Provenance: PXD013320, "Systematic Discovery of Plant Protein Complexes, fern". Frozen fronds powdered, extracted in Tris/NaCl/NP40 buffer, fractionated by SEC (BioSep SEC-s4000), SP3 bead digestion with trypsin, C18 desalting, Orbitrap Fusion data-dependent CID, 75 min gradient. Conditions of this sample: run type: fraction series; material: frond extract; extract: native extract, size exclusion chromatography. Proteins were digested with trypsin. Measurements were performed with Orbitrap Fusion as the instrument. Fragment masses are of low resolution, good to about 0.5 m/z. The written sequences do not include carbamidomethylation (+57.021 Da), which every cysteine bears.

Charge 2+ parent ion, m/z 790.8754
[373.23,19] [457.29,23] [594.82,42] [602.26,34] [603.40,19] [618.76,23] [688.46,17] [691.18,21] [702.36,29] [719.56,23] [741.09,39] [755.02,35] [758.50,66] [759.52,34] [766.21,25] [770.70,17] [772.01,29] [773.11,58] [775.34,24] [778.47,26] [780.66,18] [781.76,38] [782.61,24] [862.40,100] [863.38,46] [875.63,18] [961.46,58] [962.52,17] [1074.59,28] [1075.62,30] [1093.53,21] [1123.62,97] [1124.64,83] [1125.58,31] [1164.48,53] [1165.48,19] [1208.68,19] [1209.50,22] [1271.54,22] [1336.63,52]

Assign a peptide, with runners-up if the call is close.
#1 SYANALVSSAEDPEK, secure

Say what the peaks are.
m/z 862.40: y8
m/z 961.46: y9
m/z 863.38: y8 13C
m/z 781.76: parent-H2O^2
m/z 602.26: b6-H2O
m/z 702.36: b7-NH3
m/z 1074.59: y10
m/z 778.47: a8
m/z 775.34: y7
m/z 719.56: b7
m/z 1093.53: b11
m/z 373.23: y3
m/z 1208.68: b12
m/z 875.63: b9-H2O
m/z 962.52: y9 13C
m/z 688.46: y6

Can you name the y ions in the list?
y3, y6, y7, y8, y9 and y10.

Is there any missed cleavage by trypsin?
No missed cleavages.

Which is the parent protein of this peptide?
Membrane-associated 30 kDa protein, chloroplastic (KP509_21G054600, A0A8T2SAJ0), residues 98 to 112.

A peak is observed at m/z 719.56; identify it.
m/z 719.56 is assigned as b7, that is, the first 7 residues (SYANALV), charge 1+.